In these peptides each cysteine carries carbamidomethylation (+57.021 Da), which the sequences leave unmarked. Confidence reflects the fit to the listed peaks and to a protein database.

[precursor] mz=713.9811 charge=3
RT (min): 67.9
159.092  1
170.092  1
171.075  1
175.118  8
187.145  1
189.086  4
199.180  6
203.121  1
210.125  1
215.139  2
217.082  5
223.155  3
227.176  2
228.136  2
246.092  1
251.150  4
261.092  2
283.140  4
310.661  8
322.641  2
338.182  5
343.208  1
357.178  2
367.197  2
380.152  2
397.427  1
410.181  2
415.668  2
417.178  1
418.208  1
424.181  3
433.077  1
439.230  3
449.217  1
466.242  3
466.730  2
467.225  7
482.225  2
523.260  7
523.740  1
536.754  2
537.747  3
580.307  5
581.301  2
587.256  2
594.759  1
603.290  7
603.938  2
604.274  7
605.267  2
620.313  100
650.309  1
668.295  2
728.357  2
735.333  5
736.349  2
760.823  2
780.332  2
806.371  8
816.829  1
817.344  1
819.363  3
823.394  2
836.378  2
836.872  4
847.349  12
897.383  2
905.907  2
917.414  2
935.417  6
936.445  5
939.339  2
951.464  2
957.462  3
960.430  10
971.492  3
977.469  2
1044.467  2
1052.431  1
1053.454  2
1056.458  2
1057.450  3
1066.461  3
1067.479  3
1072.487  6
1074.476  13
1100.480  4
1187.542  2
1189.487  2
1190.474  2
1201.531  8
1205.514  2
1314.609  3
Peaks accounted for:
| m/z | ion |
|---|---|
| 620.313 | y_5 |
| 1074.476 | b_9 |
| 847.349 | b_7 |
| 960.430 | b_8 |
| 310.661 | y_5(2+) |
| 175.118 | y_1 |
| 806.371 | y_7 |
| 467.225 | b_4 |
| 523.260 | y_4 |
| 603.290 | y_5-NH3 |
| 935.417 | y_8 |
| 735.333 | y_6 |
| 580.307 | b_5 |
| 217.082 | b_2 |
| 338.182 | y_2 |
| 251.150 | int(LH) |
| 283.140 | int(PGQ) |
| 189.086 | a_2 |
| 537.747 | b_9(2+) |
| 439.230 | a_4 |
| 223.155 | int(LH-CO) |
| 1066.461 | y_9 |
| 1057.450 | b_9-NH3 |
| 466.242 | y_3 |
| 424.181 | b_7(2+) |
| 917.414 | y_8-H2O |
| 1205.514 | b_10 |
| 415.668 | b_7-NH3(2+) |
| 1056.458 | b_9-H2O |
| 897.383 | y_15-NH3(2+) |
| 760.823 | b_13(2+) |
| 594.759 | b_10-NH3(2+) |
| 449.217 | b_4-H2O |
| 246.092 | int(NM) |
Suggested sequence: SELHIENLNMEADPGQYR with an aluminium ion in place of three protons (+23.958 Da); the site is not settled
Match confidence: 90%
Protein match: Basigin (BSG, P35613) | Organism: Homo sapiens | Measured neutral mass: 2138.921 Da

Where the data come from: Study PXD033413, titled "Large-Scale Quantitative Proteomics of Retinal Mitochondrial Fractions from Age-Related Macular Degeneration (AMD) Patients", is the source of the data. The origin of the sample is Homo sapiens. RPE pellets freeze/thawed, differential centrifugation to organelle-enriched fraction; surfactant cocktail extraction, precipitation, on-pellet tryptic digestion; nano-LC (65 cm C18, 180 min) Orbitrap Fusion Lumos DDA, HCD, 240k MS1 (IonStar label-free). Sample details: material: retinal pigment epithelium, organelle-enriched fraction; clinical group: no AMD (Minnesota Grading System stage 1). enzyme=trypsin. Recorded on Orbitrap Fusion Lumos.